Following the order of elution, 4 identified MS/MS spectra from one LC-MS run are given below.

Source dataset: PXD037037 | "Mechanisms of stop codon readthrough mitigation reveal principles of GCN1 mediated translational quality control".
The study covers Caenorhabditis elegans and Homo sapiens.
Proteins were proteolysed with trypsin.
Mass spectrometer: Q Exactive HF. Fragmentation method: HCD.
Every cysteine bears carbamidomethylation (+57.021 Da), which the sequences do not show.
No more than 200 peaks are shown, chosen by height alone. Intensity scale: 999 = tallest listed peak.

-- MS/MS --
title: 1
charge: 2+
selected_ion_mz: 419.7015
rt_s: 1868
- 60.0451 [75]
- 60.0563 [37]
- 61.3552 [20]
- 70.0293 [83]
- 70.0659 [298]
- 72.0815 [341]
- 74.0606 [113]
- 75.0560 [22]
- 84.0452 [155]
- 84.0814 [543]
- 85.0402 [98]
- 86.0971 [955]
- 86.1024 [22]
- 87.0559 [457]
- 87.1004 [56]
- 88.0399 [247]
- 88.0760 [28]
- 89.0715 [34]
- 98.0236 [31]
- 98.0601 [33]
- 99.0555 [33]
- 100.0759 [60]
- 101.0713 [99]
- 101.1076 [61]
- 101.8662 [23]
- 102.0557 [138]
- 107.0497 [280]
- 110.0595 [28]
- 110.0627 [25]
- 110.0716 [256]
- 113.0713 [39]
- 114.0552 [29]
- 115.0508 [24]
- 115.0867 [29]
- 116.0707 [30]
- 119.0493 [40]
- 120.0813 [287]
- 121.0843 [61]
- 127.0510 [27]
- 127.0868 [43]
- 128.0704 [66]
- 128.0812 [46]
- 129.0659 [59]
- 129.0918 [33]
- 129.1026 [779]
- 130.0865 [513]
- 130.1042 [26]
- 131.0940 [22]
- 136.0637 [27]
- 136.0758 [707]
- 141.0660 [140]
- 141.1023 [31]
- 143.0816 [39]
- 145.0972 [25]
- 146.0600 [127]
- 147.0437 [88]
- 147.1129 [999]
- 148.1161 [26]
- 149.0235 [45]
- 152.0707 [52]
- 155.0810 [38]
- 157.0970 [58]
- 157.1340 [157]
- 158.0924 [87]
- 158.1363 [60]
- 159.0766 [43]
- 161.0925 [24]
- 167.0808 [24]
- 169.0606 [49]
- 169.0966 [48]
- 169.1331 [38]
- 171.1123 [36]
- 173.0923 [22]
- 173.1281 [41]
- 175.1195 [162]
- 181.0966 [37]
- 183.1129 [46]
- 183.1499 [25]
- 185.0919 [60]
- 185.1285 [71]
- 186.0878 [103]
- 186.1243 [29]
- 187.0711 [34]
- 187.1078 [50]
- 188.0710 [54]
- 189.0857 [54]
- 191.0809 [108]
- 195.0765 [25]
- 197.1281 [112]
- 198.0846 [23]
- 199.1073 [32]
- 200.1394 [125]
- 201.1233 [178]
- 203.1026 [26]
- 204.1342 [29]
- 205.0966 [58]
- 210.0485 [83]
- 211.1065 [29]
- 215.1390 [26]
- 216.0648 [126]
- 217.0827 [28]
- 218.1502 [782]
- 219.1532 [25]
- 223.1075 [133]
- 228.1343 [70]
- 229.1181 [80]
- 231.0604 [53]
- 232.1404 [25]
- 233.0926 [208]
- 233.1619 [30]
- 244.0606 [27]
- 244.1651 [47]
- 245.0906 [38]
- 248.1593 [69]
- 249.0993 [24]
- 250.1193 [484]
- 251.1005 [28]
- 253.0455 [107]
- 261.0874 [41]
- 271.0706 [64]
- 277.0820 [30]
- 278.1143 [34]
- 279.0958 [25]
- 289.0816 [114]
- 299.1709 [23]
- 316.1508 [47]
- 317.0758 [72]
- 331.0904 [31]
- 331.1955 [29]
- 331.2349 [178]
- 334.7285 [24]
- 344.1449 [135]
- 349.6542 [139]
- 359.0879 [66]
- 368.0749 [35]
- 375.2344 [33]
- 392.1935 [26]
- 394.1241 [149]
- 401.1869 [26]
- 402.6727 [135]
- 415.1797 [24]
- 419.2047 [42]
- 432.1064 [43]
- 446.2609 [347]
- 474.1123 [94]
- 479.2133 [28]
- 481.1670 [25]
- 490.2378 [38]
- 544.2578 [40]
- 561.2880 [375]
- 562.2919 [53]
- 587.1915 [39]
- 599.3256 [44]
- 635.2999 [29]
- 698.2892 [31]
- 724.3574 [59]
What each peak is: y1 +K (147.1129), y2 +A (218.1502), y3 +I (331.2349), y4 +D (446.2609), y5 +D (561.2880), y6 +Y (724.3574), b2 +NY (278.1143), y1-H2O (129.1026), y1-NH3 (130.0865), y2-H2O (200.1394), y2-NH3 (201.1233), y5-NH3 (544.2578), b2-NH3 (261.0874), a1 (87.0559), a2 (250.1193), IA-CO internal (157.1340), IA internal (185.1285), DI internal (229.1181), DD internal (231.0604), YD-CO internal (251.1005), YD internal (279.0958), DDI internal (344.1449), YDD internal (394.1241), DDIA internal (415.1797), immonium K-NH3 (84.0814), immonium L/I (86.0971), immonium D (88.0399), immonium K (101.1076), immonium Y (136.0758), immonium L/I isotope (87.1004), y1-H2O isotope (130.1042), y1 isotope (148.1161), y2 isotope (219.1532), y5 isotope (562.2919)
Candidate: NYDDIAK, 99%
Chemical formula: C36H55N9O14
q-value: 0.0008
Protein: GOLD domain-containing protein (tmed-10, Q20546)
Location: 119-125

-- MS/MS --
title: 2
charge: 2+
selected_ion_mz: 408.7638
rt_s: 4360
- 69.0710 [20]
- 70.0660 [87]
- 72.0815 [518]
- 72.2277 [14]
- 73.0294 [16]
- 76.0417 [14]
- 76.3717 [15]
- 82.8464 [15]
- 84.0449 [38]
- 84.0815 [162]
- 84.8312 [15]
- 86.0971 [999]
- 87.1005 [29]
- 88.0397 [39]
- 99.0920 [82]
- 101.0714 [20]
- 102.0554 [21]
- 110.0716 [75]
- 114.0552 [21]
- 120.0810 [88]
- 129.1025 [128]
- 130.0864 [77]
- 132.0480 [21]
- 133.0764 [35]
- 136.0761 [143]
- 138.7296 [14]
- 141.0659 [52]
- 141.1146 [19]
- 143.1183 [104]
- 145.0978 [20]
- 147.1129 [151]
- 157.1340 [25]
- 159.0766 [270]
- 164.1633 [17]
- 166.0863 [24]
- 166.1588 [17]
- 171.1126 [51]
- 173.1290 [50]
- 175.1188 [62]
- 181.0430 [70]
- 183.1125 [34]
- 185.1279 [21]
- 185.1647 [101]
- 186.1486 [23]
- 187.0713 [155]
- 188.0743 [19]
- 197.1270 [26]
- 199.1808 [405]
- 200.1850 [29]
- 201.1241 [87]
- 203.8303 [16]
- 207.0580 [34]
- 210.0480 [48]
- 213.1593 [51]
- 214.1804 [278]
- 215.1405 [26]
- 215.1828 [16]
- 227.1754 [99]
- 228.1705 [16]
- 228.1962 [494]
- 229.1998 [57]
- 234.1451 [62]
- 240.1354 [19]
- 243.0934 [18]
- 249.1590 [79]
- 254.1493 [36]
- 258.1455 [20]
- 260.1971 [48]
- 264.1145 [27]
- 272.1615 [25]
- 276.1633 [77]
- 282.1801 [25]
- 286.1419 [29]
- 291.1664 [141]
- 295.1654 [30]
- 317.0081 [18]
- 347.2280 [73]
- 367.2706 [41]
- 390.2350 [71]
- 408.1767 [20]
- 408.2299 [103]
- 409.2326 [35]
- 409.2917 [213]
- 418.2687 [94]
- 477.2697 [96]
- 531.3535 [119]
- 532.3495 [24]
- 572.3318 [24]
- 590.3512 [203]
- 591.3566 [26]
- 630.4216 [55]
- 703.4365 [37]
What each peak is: y1 +K (147.1129), y2 +S (234.1451), y3 +G (291.1664), y4 +V (390.2350), y5 +S (477.2697), y6 +L (590.3512), y7 +I (703.4365), b2 +LI (227.1754), y1-H2O (129.1025), y1-NH3 (130.0864), a2 (199.1808), LS-CO internal (173.1290), LS-H2O internal (183.1125), LS internal (201.1241), immonium V (72.0815), immonium K-NH3 (84.0815), immonium L/I (86.0971), immonium L/I isotope (87.1005), a2 isotope (200.1850), y6 isotope (591.3566)
Candidate: LILSVGSK, 99%
Chemical formula: C37H69N9O11
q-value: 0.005
Protein: Chitinase-like protein C25A8.4 (cht-3, Q18143)
Location: 440-447

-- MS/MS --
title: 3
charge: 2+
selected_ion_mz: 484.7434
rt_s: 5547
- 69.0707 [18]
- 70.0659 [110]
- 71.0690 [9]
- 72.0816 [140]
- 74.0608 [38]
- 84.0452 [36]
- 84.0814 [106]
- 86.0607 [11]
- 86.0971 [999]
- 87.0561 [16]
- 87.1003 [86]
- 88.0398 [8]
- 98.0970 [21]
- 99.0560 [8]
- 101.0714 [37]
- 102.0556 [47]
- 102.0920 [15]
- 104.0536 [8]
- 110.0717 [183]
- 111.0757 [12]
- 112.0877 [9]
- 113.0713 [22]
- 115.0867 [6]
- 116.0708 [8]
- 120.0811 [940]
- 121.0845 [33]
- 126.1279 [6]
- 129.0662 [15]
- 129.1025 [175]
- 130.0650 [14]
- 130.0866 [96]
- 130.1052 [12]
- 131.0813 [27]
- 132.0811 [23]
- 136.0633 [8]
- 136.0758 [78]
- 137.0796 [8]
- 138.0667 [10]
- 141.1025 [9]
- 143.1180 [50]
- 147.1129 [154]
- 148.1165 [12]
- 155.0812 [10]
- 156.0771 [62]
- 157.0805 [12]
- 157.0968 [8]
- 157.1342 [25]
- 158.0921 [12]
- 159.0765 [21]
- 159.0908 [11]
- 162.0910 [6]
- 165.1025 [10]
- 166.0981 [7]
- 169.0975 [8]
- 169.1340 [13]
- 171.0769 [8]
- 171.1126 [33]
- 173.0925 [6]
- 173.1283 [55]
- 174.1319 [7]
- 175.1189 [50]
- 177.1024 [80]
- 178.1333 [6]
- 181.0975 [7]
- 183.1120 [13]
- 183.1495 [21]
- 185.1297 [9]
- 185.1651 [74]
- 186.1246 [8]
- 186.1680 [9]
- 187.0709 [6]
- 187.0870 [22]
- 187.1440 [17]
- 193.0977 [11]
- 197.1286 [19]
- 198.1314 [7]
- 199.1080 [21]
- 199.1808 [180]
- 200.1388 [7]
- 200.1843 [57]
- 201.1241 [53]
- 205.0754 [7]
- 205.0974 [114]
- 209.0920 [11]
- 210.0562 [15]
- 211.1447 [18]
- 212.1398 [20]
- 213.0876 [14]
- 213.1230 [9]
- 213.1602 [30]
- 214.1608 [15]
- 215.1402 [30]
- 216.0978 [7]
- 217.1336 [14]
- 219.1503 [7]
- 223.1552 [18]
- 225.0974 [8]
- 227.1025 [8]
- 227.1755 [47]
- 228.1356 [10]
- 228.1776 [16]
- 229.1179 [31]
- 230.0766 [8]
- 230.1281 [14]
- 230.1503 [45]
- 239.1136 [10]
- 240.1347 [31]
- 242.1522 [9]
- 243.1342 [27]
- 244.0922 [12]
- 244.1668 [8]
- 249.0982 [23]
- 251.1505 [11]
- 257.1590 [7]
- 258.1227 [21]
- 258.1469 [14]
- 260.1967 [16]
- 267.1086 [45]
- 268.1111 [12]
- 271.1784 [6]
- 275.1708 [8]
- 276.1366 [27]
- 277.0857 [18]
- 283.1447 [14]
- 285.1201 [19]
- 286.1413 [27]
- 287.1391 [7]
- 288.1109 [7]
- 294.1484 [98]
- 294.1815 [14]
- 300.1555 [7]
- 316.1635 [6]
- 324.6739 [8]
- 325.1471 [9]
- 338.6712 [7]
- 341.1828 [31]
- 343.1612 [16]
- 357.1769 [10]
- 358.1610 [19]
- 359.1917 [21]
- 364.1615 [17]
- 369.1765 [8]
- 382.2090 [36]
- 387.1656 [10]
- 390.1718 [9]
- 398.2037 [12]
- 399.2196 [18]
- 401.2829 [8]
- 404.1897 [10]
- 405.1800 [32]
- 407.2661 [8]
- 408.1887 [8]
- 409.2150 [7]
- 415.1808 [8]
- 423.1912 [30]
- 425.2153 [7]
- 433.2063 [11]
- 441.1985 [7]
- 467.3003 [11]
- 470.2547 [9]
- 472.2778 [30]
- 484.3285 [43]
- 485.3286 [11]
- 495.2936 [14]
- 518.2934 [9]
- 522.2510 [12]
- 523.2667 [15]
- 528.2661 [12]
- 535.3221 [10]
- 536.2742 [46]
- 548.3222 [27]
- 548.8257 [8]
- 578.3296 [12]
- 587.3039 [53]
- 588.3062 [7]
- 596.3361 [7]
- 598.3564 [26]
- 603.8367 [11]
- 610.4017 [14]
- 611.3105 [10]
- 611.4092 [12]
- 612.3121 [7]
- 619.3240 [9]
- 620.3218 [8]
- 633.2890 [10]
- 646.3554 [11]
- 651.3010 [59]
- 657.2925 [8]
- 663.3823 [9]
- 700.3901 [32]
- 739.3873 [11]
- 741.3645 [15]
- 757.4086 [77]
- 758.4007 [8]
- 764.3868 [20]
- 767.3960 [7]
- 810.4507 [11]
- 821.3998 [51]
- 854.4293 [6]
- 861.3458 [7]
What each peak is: y1 +K (147.1129), y2 +M(+15.99) (294.1484), y3 +E (423.1912), y4 +L (536.2742), y5 +D (651.3010), y6 +L (764.3868), b2 +FG (205.0974), b4 +LD (433.2063), y1-H2O (129.1025), y1-NH3 (130.0866), y2-CH4SO (230.1503), y2-H2O (276.1366), y3-CH4SO (359.1917), y3-H2O (405.1800), y4-CH4SO (472.2778), y5-CH4SO (587.3039), y5-H2O (633.2890), y6-CH4SO (700.3901), y7-CH4SO (757.4086), b2-H2O (187.0870), a2 (177.1024), GL-CO internal (143.1180), GL internal (171.1126), LD-CO internal (201.1241), LE-CO internal (215.1402), LD internal (229.1179), LE internal (243.1342), EM(+15.99) internal (277.0857), GLD internal (286.1413), DLE internal (358.1610), LEM(+15.99) internal (390.1718), immonium E-H2O (84.0452), immonium K-NH3 (84.0814), immonium L/I (86.0971), immonium D (88.0398), immonium E (102.0556), immonium M (104.0536), immonium F (120.0811), immonium L/I isotope (87.1003), immonium F isotope (121.0845), y1-H2O isotope (130.1052), y1 isotope (148.1165), y5-CH4SO isotope (588.3062)
Candidate: FGLDLEM(+15.99)K, 99%
Chemical formula: C43H69N9O14S
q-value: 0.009
Protein: Uncharacterized protein C44B7.5 (C44B7.5, Q18594)
Location: 139-146

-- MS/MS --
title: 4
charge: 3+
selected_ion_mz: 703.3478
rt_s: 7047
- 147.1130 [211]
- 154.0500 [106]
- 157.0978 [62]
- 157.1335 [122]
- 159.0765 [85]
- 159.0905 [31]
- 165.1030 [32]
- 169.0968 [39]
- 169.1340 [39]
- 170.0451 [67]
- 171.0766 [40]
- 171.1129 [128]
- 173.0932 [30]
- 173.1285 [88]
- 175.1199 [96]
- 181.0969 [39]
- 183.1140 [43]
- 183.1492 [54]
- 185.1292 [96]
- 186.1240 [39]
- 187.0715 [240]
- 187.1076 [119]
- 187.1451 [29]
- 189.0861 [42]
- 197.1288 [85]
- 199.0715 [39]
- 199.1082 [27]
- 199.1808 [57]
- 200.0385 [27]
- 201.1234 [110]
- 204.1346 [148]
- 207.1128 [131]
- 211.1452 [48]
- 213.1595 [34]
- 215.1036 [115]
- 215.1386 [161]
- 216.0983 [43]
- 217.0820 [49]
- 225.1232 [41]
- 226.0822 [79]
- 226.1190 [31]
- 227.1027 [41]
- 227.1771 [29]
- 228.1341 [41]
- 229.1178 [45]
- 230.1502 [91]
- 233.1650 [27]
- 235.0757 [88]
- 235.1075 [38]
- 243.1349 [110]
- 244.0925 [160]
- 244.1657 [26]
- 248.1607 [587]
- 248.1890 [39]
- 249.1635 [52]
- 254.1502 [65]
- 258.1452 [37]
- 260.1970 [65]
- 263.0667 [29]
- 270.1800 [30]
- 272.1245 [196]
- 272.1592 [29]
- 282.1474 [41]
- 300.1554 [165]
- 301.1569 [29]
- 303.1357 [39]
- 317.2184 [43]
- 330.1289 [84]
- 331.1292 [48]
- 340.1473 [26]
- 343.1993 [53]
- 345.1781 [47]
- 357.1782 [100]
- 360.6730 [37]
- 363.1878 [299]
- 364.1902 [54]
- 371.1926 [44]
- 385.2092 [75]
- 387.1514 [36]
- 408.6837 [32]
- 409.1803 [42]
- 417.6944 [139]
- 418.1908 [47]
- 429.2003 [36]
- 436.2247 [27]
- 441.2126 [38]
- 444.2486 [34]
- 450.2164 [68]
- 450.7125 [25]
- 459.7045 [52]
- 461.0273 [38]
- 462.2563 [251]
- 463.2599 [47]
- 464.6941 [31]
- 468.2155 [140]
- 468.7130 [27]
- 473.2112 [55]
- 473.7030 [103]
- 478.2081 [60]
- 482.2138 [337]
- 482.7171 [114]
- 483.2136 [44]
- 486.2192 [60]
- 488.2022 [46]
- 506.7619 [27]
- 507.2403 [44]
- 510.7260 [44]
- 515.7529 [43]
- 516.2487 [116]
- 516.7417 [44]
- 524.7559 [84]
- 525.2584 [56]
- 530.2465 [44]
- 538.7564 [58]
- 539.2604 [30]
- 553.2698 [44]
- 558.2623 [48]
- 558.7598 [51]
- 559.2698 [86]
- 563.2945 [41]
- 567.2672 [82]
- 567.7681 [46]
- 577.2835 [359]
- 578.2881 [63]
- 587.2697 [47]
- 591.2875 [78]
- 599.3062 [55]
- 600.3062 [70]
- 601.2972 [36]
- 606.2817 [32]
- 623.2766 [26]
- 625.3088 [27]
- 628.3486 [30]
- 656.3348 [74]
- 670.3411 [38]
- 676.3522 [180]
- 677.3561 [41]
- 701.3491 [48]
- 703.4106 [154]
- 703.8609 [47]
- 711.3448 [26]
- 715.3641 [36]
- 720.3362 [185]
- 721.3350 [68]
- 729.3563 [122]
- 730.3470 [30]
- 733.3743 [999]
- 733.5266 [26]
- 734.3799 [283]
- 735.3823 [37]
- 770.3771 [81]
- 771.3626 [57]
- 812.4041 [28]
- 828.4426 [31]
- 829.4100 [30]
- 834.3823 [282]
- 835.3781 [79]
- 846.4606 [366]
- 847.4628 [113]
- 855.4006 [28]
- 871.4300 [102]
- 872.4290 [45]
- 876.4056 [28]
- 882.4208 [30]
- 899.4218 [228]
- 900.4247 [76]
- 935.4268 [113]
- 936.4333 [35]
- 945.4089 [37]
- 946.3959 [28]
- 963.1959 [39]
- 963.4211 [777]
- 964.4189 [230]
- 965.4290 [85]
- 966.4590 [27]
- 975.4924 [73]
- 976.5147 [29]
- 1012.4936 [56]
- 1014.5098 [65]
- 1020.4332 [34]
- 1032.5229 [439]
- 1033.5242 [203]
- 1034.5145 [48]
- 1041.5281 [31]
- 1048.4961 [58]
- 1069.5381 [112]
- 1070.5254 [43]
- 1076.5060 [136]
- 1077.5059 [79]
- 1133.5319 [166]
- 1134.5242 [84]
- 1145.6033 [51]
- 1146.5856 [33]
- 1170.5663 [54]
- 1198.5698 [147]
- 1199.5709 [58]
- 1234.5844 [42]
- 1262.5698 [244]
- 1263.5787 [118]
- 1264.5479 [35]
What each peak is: y1 +K (147.1130), y2 +T (248.1607), y3 +D (363.1878), y4 +V (462.2563), y5 +D (577.2835), y6 +V (676.3522), y7 +G (733.3743), y8 +L (846.4606), y9 +E (975.4924), y10 +G (1032.5229), y11 +L (1145.6033), b2 +SM(+15.99) (235.0757), b4 +SR (478.2081), b5 +L (591.2875), b6 +E (720.3362), b6 2+ (360.6730), b7 +N (834.3823), b7 2+ (417.6944), b8 +E (963.4211), b8 2+ (482.2138), b9 +L (1076.5060), b9 2+ (538.7564), b10 +G (1133.5319), b10 2+ (567.2672), b11 +E (1262.5698), y2-H2O (230.1502), y3-H2O (345.1781), y3-H2O 2+ (173.0932), y4-H2O (444.2486), y5-H2O (559.2698), y7-H2O (715.3641), y8-H2O (828.4426), y10-H2O (1014.5098), b2-CH4SO (171.0766), b6-CH4SO (656.3348), b7-CH4SO (770.3771), b7-H2O 2+ (408.6837), b7-NH3 2+ (409.1803), b8-CH4SO (899.4218), b8-H2O (945.4089), b8-NH3 (946.3959), b8-H2O 2+ (473.2112), b8-NH3 2+ (473.7030), b9-NH3 2+ (530.2465), b10-H2O 2+ (558.2623), b10-NH3 2+ (558.7598), b11-CH4SO (1198.5698), b11-NH3 2+ (623.2766), a4 (450.2164), a5 (563.2945), a8 (935.4268), GV internal (157.0978), GE-CO internal (159.0765), LG internal (171.1129), GE internal (187.0715), VD-CO internal (187.1076), DT-CO internal (189.0861), DT-H2O internal (199.0715), VD internal (215.1036), LE-CO internal (215.1386), EN-CO internal (216.0983), DT internal (217.0820), LE-H2O internal (225.1232), EN-H2O internal (226.0822), LE internal (243.1349), EN internal (244.0925), LGV internal (270.1800), GVD internal (272.1245), ELG-H2O internal (282.1474), ELG internal (300.1554), DVD internal (330.1289), LEN internal (357.1782), GVDV internal (371.1926), LGVD internal (385.2092), ELGE internal (429.2003), LENE internal (486.2192), y2 isotope (249.1635), ELG internal isotope (301.1569), y3 isotope (364.1902), y4 isotope (463.2599), b8 2+ isotope (482.7171), b9 2+ isotope (539.2604), b10 2+ isotope (567.7681), y5 isotope (578.2881), y6 isotope (677.3561), b6 isotope (721.3350), y7 isotope (734.3799), y7 2nd isotope (735.3823), b7 isotope (835.3781), y8 isotope (847.4628), b8-CH4SO isotope (900.4247), a8 isotope (936.4333), b8 isotope (964.4189), b8 2nd isotope (965.4290), y10 isotope (1033.5242), b9 isotope (1077.5059), b11-CH4SO isotope (1199.5709), b11 isotope (1263.5787)
Candidate: SM(+15.99)SRLENELGELGVDVDTK, 99%
Chemical formula: C86H146N24O35S
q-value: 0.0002
Protein: Nucleolar GTP-binding protein 1 (nog-1, O44411)
Location: 570-588